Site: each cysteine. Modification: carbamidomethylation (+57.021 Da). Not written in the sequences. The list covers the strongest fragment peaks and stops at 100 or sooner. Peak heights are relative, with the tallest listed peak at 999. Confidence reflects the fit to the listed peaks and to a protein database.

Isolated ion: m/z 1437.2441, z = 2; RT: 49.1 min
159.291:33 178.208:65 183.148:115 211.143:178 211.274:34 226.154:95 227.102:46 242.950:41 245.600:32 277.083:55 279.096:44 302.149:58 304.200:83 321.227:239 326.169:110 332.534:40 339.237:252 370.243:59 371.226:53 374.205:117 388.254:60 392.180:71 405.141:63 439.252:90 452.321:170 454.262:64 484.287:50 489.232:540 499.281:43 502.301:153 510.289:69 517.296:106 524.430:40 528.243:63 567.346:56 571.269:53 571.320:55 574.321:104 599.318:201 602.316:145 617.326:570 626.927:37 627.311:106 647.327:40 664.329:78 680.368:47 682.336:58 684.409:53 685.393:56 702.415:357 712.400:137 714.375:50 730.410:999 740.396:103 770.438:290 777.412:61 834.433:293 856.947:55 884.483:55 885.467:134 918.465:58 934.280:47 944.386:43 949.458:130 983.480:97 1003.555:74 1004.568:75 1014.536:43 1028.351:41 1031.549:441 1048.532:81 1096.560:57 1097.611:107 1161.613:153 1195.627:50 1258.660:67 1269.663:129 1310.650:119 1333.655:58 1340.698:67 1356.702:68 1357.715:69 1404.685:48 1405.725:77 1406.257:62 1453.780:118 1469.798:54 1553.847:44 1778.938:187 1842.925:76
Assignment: KPIYDIPGFPEVLAGDLVDGLM(ox)EQIK [0.95]
Formula: C132H209N29O40S
Theoretical neutral mass: 2872.4932 Da
Mass error: -6.8 ppm
Intensity explained: 79%
Bond coverage: 18 of 25
Source protein: Ferredoxin--NADP reductase (Fjoh_1507, A5FJT9)
Organism: Flavobacterium johnsoniae
Neutral mass: 2872.474 Da
Assignments:
- int. PI-CO, 183.148
- int. PI, 211.143
- b2+, 226.154
- int. PE, 227.102
- int. M(ox)E, 277.083
- int. YD, 279.096
- int. PGF, 302.149
- b3-H2O+, 321.227
- int. DIP, 326.169
- b3+, 339.237
- y3-H2O+, 370.243
- y3-NH3+, 371.226
- int. PIY, 374.205
- y3+, 388.254
- int. IYD, 392.180
- int. M(ox)EQ, 405.141
- int. PEVL, 439.252
- b4-H2O+, 484.287
- int. PIYD, 489.232
- y4-H2O+, 499.281
- b4+, 502.301
- int. PEVLA, 510.289
- y4+, 517.296
- int. PGFPE, 528.243
- b5-H2O+, 599.318
- int. PIYDI, 602.316
- b5+, 617.326
- int. PGFPEV, 627.311
- y5+, 664.329
- a6+, 702.415
- b6-H2O+, 712.400
- b6+, 730.410
- y7-CH4SO+, 770.438
- y6+, 777.412
- y7+, 834.433
- b16++, 856.947
- b8+, 884.483
- y8-CH4SO+, 885.467
- y8+, 949.458
- a9+, 1003.555
- b9-NH3+, 1014.536
- b9+, 1031.549
- y9+, 1048.532
- y10-CH4SO+, 1097.611
- y10+, 1161.613
- y12-CH4SO+, 1269.663
- y12+, 1333.655
- y13-CH4SO+, 1340.698
- b12+, 1356.702
- b12+ M+1, 1357.715
- y13+, 1404.685
- y14-CH4SO+, 1453.780
- b13+, 1469.798
- y17-CH4SO+, 1778.938
- y17+, 1842.925

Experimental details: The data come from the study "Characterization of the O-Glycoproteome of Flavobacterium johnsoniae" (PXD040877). The sample is from Flavobacterium johnsoniae UW101. Sample details: strain: UW101; material: soluble fraction; extract: SDS-PAGE gel bands, trypsin digest. Enzymatic digestion was performed using trypsin. Acquisition was done on Orbitrap Fusion Lumos.